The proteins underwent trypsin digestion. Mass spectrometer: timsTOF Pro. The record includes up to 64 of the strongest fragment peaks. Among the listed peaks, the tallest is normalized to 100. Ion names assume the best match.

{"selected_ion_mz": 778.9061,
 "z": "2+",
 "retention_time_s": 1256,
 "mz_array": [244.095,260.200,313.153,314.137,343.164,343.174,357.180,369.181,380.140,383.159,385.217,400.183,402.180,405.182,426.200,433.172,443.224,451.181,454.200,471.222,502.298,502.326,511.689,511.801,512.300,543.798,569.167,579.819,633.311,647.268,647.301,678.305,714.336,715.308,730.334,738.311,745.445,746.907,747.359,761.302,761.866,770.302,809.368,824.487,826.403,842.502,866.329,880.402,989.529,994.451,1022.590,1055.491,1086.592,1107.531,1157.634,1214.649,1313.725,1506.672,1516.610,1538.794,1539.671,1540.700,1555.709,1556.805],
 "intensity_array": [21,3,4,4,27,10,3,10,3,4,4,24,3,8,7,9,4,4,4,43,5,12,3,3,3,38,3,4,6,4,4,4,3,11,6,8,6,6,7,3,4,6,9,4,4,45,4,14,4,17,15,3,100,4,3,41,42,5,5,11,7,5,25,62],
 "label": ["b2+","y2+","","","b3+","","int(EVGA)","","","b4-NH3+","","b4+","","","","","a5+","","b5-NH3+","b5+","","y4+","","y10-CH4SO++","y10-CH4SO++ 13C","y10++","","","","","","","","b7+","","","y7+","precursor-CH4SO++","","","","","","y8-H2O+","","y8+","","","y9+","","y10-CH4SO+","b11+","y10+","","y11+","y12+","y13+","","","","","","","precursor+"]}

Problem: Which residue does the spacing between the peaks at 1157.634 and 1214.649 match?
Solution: With a residue mass of 57.021, glycine (G) matches the gap of 57.015.

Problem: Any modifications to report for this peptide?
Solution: Yes. What should be reported: oxidation on M7.

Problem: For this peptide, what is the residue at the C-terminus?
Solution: Lysine (K)

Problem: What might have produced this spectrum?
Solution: NEVGAPM[Oxidation]PGSVIEIK
Certainty: 99%

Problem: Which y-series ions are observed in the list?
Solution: y2, y4, y7, y8, y9, y10, y11, y12 and y13.

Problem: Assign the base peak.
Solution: The annotation at m/z 1086.592 is y10+, which stands for the last 10 residues (PMPGSVIEIK), charge 1+.

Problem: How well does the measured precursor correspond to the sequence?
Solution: m/z (calc) = 778.9031; error = +3.9 ppm.

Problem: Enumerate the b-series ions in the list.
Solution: b2, b3, b4, b5, b7 and b11.